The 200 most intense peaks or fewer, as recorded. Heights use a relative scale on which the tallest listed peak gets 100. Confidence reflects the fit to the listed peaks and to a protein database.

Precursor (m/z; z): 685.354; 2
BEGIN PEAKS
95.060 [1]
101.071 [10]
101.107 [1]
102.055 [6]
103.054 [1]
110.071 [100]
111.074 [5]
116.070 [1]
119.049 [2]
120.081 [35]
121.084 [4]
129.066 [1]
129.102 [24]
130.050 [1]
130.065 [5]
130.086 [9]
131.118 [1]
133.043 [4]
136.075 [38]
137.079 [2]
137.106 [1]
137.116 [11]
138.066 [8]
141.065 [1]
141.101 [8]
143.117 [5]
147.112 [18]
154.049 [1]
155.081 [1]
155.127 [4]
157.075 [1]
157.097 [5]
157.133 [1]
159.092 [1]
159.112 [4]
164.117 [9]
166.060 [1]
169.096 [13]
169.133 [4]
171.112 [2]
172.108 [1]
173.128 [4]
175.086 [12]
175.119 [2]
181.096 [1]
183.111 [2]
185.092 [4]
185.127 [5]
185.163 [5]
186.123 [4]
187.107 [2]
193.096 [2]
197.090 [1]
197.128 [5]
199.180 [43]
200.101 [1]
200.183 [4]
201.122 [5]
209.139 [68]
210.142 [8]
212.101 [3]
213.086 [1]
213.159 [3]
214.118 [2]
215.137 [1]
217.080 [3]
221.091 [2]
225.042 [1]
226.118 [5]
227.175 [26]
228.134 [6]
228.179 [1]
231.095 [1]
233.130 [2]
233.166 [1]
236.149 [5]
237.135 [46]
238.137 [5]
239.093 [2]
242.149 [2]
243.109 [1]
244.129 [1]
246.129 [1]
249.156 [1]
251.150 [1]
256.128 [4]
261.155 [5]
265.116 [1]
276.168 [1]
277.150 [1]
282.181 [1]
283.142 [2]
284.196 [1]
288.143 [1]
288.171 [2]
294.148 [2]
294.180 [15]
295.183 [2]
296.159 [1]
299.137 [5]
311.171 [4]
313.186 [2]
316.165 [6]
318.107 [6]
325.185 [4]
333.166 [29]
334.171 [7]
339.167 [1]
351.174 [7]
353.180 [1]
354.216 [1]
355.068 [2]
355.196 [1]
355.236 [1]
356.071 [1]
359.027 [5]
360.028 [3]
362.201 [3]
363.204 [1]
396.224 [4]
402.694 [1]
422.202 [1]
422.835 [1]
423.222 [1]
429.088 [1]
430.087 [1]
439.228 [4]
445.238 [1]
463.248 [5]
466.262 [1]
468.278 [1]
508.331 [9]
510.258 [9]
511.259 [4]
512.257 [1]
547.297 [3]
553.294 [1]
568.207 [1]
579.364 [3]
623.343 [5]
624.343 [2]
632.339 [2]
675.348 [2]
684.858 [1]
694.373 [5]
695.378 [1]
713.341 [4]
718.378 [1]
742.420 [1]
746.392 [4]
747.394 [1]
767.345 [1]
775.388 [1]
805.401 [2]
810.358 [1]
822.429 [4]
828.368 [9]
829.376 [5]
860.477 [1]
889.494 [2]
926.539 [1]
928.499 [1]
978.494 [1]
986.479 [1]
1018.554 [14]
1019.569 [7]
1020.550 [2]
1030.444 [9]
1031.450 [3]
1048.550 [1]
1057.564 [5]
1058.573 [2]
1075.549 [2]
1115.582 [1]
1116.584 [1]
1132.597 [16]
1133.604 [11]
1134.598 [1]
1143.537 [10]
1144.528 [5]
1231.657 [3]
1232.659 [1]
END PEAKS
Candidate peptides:
* HVNPVQALSEFK as its M+1 isotope (prob. 90%)
Share of listed intensity explained: 57%
Bond coverage: 10 of 11
Protein: Catenin alpha-1 (CTNNA1, P35221)
Order not fixed by the main ion series: P4-V5
Matched peaks:
- H immonium, 110.071
- a2, 209.139
- b2, 237.135
- F immonium, 120.081
- b3-H2O, 333.166
- y1-H2O, 129.102
- y1, 147.112
- y10, 1132.597
- y2, 294.180
- y9, 1018.554
- y10 13C, 1133.604
- Q immonium, 101.071
- y4, 510.258
- y1-NH3, 130.086
- a2 13C, 210.142
- b3-H2O 13C, 334.171
- b3, 351.174
- internal VQ, 228.134
- E immonium, 102.055
- y5, 623.343
- internal AL, 185.127
- H immonium 13C, 111.074
- y6, 694.373
- internal PV, 197.128
- internal LS, 201.122
- b2 13C, 238.137
- internal PVQ, 325.185
- F immonium 13C, 121.084
- internal LS-CO, 173.128
- y7, 822.429
- y4 13C, 511.259
- internal PV-CO, 169.133
- internal PVQA, 396.224
- internal VNP, 311.171
- internal VN-CO, 186.123
- b7, 746.392
- internal NPVQ, 439.228
- y11, 1231.657
- internal SE, 217.080
- b5, 547.297
- internal NP, 212.101
- y7-NH3, 805.401
- internal LS-H2O, 183.111
- b6, 675.348
- b10, 1075.549
- internal VN, 214.118
- internal QAL, 313.186
- y2 13C, 295.183
- y5 13C, 624.343
- internal QA, 200.101
- K immonium, 101.107
- y6 13C, 695.378
- internal AL-CO, 157.133
- y10 13C2, 1134.598
- y2-H2O, 276.168
- y11 13C, 1232.659
- y10-NH3 13C, 1116.584
- b9-H2O, 928.499
- y3, 423.222
- y2-NH3, 277.150
- b7 13C, 747.394
- y10-NH3, 1115.582
- internal QA-CO, 172.108

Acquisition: Sample: Homo sapiens. Experimental condition: material: ectopic endometriotic stromal cells; method: SILAC spike-in standard, Q Exactive LC-MS/MS. The enzyme used for digestion was trypsin. Fragmentation | HCD.